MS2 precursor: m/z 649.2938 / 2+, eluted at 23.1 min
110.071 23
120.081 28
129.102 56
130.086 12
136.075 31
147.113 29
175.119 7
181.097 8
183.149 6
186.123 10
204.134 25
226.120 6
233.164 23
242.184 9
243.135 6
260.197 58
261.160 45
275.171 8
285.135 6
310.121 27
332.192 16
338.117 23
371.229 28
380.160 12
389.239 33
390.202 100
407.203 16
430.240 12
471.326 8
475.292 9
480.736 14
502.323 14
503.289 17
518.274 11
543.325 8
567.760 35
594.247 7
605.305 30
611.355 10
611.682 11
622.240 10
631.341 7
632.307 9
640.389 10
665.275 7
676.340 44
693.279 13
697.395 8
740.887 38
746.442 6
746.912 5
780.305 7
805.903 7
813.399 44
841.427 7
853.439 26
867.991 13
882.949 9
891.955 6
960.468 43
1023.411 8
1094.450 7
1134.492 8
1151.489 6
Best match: YC[+71.0371]FHASWGAGK
Match confidence: 0.90
Calculated monoisotopic mass: 1296.5710 Da | Mass error: +1.6 ppm | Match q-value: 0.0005 | From protein: GreA/GreB family elongation factor (Amuc_0531, B2UNZ9) | Residues whose order the peaks leave open: none
Ions assigned: {"129.10": "y1-H2O+", "676.34": "y7+", "813.40": "y8+", "960.47": "y9+", "567.76": "y10++", "136.08": "immonium Y", "605.31": "y6+", "147.11": "y1+", "120.08": "immonium F", "310.12": "a2+", "204.13": "y2+", "338.12": "b2+", "110.07": "immonium H", "407.20": "y8++", "332.19": "y4+", "480.74": "y9++", "693.28": "b5+", "130.09": "y1-NH3+", "518.27": "y5+", "622.24": "b4+", "186.12": "y2-H2O+", "275.17": "y3+", "1023.41": "b8+", "594.25": "a4+", "780.31": "b6+", "1094.45": "b9+", "285.14": "int FH"}

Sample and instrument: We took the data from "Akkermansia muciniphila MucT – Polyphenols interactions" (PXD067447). Sample from Akkermansia muciniphila ATCC BAA-835. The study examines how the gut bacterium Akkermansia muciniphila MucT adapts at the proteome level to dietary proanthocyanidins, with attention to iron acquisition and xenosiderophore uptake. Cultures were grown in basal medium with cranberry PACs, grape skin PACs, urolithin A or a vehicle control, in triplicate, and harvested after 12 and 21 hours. Recorded for this sample: strain: MucT (ATCC BAA-835); material: cells; medium: basal medium; treatment: vehicle control; time: 21 h. Protein cleavage by trypsin. Instrument: Orbitrap Exploris 480; fragmentation: HCD.